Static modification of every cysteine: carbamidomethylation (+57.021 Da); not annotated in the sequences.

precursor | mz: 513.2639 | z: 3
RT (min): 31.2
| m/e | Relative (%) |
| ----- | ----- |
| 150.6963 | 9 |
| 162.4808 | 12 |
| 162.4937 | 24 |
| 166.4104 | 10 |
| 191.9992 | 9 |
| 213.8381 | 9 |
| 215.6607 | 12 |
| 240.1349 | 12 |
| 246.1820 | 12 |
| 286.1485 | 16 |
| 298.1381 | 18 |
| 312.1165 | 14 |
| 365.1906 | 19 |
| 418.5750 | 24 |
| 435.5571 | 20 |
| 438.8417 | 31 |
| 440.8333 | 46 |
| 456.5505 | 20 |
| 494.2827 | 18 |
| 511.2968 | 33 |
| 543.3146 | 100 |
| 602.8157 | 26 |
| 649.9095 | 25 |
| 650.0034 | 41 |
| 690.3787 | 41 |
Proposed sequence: ERPKS(ph)AVFPAEVK
Match probability: 0.90
Not ruled out: none in contention
Precursor mass error: -0.2 ppm
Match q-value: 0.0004
Measured neutral mass: 1536.770 Da
Fragment assignments:
y2 246.1820
b2 286.1485
internal-PAE 298.1381
b3-H2O 365.1906
b4 511.2968
y5 543.3146
y6 690.3787

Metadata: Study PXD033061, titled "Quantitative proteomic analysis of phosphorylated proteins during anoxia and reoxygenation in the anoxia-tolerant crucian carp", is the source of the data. Taxonomy: Carassius carassius. The sample: material: brain; extract: phosphopeptides (TiO2 enrichment). The proteins had been digested by trypsin. The spectra were recorded on Q Exactive.